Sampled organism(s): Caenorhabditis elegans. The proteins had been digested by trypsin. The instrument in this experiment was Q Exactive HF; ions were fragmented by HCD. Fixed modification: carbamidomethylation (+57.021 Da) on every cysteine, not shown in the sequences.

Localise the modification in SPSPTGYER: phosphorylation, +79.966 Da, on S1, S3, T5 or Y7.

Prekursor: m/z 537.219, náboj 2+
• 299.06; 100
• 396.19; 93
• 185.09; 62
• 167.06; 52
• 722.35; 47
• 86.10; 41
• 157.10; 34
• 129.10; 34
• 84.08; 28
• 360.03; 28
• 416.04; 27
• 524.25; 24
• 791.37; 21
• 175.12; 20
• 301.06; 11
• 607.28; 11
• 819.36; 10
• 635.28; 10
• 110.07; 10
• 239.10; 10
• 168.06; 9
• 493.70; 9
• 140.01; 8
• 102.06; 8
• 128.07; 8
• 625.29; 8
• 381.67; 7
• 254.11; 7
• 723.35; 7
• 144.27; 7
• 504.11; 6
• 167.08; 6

The location is S3: SPS(+79.97)PTGYER. Ion(s) b2 at 185.09 and y8^2 at 493.70: match for S3, no match for S1. Looking at y5 at 625.29 and y6 at 722.35, the match is with S3, not with T5. S3 fits y4 at 524.25, y5 at 625.29 and y6 at 722.35; the alternative, Y7, fails to.

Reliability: 0.99
Peak annotations: 102.06 -> E immonium, 157.10 -> a2, 167.08 -> b2-H2O, 175.12 -> y1, 185.09 -> b2, 254.11 -> b3-H3PO4, 396.19 -> y7-H3PO4^2, 493.70 -> y8^2, 524.25 -> y4, 607.28 -> y5-H2O, 625.29 -> y5, 722.35 -> y6, 791.37 -> y7-H3PO4